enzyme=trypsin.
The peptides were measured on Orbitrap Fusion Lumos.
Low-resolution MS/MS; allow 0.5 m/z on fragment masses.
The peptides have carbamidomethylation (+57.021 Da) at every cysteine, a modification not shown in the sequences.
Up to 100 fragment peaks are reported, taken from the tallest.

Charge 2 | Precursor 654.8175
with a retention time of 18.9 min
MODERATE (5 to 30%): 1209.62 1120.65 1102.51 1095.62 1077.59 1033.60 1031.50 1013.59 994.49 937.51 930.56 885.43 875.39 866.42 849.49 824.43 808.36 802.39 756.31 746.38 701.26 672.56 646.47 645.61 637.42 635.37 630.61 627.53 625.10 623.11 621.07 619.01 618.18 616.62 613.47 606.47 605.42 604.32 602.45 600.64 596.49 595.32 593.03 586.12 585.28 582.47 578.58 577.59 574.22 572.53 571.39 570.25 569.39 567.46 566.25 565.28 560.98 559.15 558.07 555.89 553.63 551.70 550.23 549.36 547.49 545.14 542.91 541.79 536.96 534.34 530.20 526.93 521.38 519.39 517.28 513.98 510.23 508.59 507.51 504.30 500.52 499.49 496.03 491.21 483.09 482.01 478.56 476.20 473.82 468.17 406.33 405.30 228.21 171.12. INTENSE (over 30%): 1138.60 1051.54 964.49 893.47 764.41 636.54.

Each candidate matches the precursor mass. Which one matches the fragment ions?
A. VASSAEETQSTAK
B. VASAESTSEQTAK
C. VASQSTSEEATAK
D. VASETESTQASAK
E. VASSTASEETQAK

Candidate A, VASSAEETQSTAK.

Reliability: 0.99
Fragment annotation:
1138.60 → y11
893.47 → y8
964.49 → y9
1051.54 → y10
764.41 → y7
1209.62 → y12
635.37 → y6
605.42 → y12^2+
171.12 → b2
534.34 → y5
406.33 → y4
746.38 → y7-H2O
885.43 → b9-H2O
473.82 → y9-H2O^2+
1033.60 → y10-H2O